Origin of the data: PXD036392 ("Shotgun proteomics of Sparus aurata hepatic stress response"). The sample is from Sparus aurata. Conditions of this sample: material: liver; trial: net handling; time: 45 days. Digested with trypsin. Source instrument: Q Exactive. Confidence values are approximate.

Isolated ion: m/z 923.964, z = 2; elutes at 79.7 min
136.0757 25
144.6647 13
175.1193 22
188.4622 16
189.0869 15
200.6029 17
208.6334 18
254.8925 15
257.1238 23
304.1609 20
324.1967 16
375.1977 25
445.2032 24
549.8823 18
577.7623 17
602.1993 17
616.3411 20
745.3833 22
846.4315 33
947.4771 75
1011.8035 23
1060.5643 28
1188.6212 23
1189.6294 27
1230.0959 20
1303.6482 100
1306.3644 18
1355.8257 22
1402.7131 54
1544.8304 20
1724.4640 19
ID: STQQVDQLTTELQAER (99%)
Modifications: none
Monoisotopic mass: 1845.9068 Da
Cleavages seen: 12 of 15
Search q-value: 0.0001
Organism: Sparus aurata
Precursor neutral mass: 1845.913 Da
Peak labels: y1 (175.1193), y2 (304.1609), y3 (375.1977), y5 (616.3411), y6 (745.3833), y7 (846.4315), y8 (947.4771), y9 (1060.5643), y10 (1188.6212), y11 (1303.6482), y12 (1402.7131), b2 (189.0869), b4 (445.2032), int. QQ (257.1238), y10 isotope (1189.6294)